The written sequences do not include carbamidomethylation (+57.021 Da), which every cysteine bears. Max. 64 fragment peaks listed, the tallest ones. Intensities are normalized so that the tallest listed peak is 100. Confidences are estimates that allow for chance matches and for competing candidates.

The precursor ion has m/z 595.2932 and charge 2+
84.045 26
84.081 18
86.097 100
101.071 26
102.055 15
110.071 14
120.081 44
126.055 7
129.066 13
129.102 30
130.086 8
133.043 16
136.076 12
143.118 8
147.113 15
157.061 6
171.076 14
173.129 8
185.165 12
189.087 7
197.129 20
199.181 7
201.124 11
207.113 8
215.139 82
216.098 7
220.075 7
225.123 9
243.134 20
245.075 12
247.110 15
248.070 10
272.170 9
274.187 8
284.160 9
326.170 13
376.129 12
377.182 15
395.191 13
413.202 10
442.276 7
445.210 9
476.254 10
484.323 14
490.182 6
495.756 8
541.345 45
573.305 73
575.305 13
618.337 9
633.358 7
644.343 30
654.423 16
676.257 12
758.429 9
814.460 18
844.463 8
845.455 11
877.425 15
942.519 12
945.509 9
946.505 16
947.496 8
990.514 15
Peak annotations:
ion	m/z
y_2	274.187
y_4	484.323
y_5	541.345
y_7	814.460
y_8	942.519
b_2	248.070
b_3	376.129
a_1	133.043
a_2	220.075
Q-NH3 immonium	84.045
L/I immonium	86.097
Q immonium	101.071
Assignment: CSQCIGPIRV
Certainty: highly likely
Next best: none close
PTMs: only the fixed ones | Error: -2.1 ppm | Bond coverage: 5 of 9 | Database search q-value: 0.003 | Specificity: one end was not made by the enzyme

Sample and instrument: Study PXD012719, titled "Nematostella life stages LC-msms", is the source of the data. The sample originates from Nematostella vectensis. The proteins underwent trypsin digestion. For these measurements the instrument was Q Exactive and fragmentation was done by HCD.